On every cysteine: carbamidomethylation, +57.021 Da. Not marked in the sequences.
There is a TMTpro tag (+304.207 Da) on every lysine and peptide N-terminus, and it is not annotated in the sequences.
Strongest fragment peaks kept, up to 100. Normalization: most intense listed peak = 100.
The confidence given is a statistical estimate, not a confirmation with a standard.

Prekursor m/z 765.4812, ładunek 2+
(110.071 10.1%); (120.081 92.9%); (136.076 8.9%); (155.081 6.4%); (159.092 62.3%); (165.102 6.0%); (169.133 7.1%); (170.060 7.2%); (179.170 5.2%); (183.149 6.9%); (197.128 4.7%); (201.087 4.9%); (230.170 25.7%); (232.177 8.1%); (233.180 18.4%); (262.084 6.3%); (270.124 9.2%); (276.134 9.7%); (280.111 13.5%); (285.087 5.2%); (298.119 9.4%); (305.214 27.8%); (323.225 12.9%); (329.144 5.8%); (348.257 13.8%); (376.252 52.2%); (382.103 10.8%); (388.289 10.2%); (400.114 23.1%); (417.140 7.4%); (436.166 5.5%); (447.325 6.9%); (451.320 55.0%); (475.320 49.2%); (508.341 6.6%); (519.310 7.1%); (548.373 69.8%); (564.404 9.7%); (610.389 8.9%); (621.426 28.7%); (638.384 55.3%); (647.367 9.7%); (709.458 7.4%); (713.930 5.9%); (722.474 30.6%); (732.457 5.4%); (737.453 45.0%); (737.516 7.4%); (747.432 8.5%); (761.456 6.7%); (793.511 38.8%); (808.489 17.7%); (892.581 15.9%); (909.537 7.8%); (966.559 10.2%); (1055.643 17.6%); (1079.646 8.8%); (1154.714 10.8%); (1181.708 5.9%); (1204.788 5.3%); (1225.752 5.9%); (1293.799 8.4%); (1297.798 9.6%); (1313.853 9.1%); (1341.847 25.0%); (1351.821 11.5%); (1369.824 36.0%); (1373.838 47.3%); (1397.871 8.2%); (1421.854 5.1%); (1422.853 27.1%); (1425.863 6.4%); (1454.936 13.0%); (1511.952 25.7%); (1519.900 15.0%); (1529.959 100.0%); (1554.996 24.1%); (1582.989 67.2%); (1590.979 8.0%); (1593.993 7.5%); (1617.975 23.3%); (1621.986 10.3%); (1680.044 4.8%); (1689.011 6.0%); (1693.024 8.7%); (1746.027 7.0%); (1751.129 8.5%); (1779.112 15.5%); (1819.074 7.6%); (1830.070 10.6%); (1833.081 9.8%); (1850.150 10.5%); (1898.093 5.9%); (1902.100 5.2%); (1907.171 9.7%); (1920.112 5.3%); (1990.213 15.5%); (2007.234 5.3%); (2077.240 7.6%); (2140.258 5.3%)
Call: AVYVATGLK, 0.99
Molecular formula: C59[13C]14H122N12[15N]4O18
Theoretical neutral mass: 1528.9474 Da
Intensity explained: 37%
Residues the ladder does not order: none
Assigned peaks: 136.076 imm. Y, 305.214 whole tag, 348.257 a1, 376.252 b1, 447.325 a2, 451.320 y1, 475.320 b2, 564.404 y2, 610.389 a3, 621.426 y3, 638.384 b3, 709.458 a4, 722.474 y4, 737.453 b4, 793.511 y5, 808.489 b5, 892.581 y6, 909.537 b6, 966.559 b7, 1055.643 y7, 1079.646 b8, 1154.714 y8, 1529.959 prec

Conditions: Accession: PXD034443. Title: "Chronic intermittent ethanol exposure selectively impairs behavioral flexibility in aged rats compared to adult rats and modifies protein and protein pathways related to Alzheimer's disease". Source species: Rattus norvegicus. Recorded for this sample: material: hippocampus; time: aged (70 weeks old at start); tmt mix: ethanol gavage and water gavage rats; fraction: 18. Enzyme used for proteolysis: trypsin. The mass spectrometer used for acquisition was Q Exactive HF.